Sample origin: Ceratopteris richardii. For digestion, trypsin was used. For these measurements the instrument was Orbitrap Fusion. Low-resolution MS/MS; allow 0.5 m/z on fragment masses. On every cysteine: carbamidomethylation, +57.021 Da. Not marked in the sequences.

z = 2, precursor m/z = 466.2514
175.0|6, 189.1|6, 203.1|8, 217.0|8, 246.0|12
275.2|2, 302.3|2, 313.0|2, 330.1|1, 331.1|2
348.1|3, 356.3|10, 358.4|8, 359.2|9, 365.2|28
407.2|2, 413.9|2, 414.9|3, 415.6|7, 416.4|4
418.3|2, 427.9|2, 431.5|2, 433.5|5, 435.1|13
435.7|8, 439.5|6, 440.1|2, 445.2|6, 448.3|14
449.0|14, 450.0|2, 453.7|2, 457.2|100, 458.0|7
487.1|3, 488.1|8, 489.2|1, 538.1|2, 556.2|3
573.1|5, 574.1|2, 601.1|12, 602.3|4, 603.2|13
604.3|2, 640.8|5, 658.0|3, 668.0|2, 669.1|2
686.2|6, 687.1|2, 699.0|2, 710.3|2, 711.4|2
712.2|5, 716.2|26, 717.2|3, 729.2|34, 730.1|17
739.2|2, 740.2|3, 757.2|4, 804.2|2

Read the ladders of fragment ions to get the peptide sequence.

Neutral mass 930.488 Da (precursor m/z 466.2514, 2+).

Reading the y ions from the C-terminus, with water plus a proton (19.018) as the start:
y2 246.0: +227.0 = a gap (could be A + R, or K/Q + V, or L/I + N, in either order)
y3 359.2: +113.2 = L/I
y4 487.1: +127.9 = K/Q
y5 601.1: +114.0 = N
y6 729.2: +128.1 = K/Q
From the last y ion to the whole peptide (MH+): 202.3 = a gap (could be A + M, or D + S, or T + T, in either order)

b-ion series, N-terminus onward, starting at 1.007 (a proton):
b2 203.1: +202.1 = a gap (could be A + M, or D + S, or T + T, in either order)
b3 331.1: +128.0 = K/Q
b4 445.2: +114.1 = N
b5 573.1: +127.9 = K/Q
b6 686.2: +113.1 = L/I
b7 757.2: +71.0 = A
Gap between the last b ion and the whole peptide (MH+, less water): 156.3 = R

Together the steps give (202.1 Da)(K/Q)N(K/Q)LAR, with each open stretch written as its mass. I and L are not distinguished.

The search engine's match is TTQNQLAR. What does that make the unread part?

202.1: TT, 202.095 by calculation
Its calculated mass is 930.488 Da, and the precursor gives 930.488.

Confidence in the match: 99%
Annotation: 457.2 parent-H2O++; 729.2 y6; 365.2 y6++; 730.1 y6 isotope; 601.1 y5; 246.0 y2; 359.2 y3; 203.1 b2; 686.2 b6; 445.2 b4; 573.1 b5; 712.2 y6-NH3; 757.2 b7; 740.2 b7-NH3; 556.2 b5-NH3; 487.1 y4; 739.2 b7-H2O; 331.1 b3; 687.1 b6 isotope; 574.1 b5 isotope